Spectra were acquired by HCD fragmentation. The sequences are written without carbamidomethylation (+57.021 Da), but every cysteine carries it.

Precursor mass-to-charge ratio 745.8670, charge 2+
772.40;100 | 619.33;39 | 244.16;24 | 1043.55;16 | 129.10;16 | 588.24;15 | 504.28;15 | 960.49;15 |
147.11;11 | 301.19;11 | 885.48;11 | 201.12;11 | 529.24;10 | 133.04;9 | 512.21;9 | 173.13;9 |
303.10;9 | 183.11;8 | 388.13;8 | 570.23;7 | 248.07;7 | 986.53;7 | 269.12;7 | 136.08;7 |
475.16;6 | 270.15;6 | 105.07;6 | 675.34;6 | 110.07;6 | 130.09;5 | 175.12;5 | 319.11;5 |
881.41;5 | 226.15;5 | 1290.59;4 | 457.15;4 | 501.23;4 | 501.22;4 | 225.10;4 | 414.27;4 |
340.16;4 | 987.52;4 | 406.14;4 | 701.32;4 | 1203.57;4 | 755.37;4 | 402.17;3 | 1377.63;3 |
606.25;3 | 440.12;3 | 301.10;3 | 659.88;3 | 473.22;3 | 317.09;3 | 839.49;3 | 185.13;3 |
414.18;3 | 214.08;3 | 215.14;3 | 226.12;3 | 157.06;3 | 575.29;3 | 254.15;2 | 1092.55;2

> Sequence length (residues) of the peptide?
Number of residues: 14.

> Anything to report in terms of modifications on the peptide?
No modification to report.

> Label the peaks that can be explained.
147.11 [y1 +K]; 244.16 [y2 +P]; 504.28 [y4 +PY]; 675.34 [y6 +GN]; 772.40 [y7 +P]; 885.48 [y8 +I]; 986.53 [y9 +T]; 1043.55 [y10 +G]; 1203.57 [y11 +C]; 201.12 [b2 +IS]; 606.25 [b6]; 129.10 [y1-H2O]; 130.09 [y1-NH3]; 226.15 [y2-H2O]; 755.37 [y7-NH3]; 183.11 [b2-H2O]; 270.15 [b3-H2O]; 588.24 [b6-H2O]; 701.32 [b7-H2O]; 173.13 [a2]; 215.14 [int(TI)]; 248.07 [int(SC)]; 269.12 [int(PGN)]; 301.10 [int(CGT-H2O)]; 319.11 [int(CGT)]; 406.14 [int(SCGT)]; 529.24 [int(PGNPY)]; 133.04 [Imm-C(cam)]; 136.08 [Imm-Y]

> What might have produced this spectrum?
ISSCGTIPGNPYPK (high)